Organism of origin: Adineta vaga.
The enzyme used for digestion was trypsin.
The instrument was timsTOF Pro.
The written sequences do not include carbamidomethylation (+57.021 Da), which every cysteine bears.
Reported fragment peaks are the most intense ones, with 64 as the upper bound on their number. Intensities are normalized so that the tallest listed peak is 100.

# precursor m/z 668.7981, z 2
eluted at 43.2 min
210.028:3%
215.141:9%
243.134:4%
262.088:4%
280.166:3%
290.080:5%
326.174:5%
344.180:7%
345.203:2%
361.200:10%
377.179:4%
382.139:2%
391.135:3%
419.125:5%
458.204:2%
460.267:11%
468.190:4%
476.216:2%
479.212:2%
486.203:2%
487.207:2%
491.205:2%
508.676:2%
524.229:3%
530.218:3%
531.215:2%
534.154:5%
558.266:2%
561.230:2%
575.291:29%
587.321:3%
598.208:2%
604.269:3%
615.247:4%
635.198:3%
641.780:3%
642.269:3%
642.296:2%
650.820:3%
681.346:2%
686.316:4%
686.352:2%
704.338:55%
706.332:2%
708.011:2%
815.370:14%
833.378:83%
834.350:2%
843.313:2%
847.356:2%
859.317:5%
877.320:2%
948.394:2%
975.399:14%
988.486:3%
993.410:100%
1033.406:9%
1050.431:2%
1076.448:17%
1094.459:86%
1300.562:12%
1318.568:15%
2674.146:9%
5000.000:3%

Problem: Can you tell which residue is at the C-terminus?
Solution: R = arginine.

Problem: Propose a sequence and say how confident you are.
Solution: ELTCEEDVWR (prob. 99%)

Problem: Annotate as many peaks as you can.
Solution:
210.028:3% ?
215.141:9% a2
243.134:4% b2
262.088:4% TC internal
280.166:3% ?
290.080:5% CE internal
326.174:5% b3-H2O
344.180:7% b3
345.203:2% ?
361.200:10% y2
377.179:4% ?
382.139:2% ?
391.135:3% ?
419.125:5% CEE internal
458.204:2% ?
460.267:11% y3
468.190:4% ?
476.216:2% ?
479.212:2% ?
486.203:2% b4-H2O
487.207:2% ?
491.205:2% ?
508.676:2% ?
524.229:3% ?
530.218:3% ?
531.215:2% ?
534.154:5% CEED internal
558.266:2% y4-NH3
561.230:2% ?
575.291:29% y4
587.321:3% ?
598.208:2% ?
604.269:3% y9^2
615.247:4% b5-H2O
635.198:3% ?
641.780:3% ?
642.269:3% ?
642.296:2% ?
650.820:3% ?
681.346:2% ?
686.316:4% ?
686.352:2% ?
704.338:55% y5
706.332:2% ?
708.011:2% ?
815.370:14% y6-H2O
833.378:83% y6
834.350:2% ?
843.313:2% ?
847.356:2% ?
859.317:5% b7-H2O
877.320:2% b7
948.394:2% ?
975.399:14% y7-H2O
988.486:3% ?
993.410:100% y7
1033.406:9% ?
1050.431:2% ?
1076.448:17% y8-H2O
1094.459:86% y8
1300.562:12% ?
1318.568:15% ?
2674.146:9% ?
5000.000:3% ?

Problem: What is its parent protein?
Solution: methylenetetrahydrofolate reductase (NADPH) (EDS130_LOCUS2600, A0A813PW86, Adineta ricciae), residues 440 to 449 (shared; other genes: 6).

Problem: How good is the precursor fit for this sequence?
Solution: Calculation gives m/z 668.7955, hence an error of +3.8 ppm.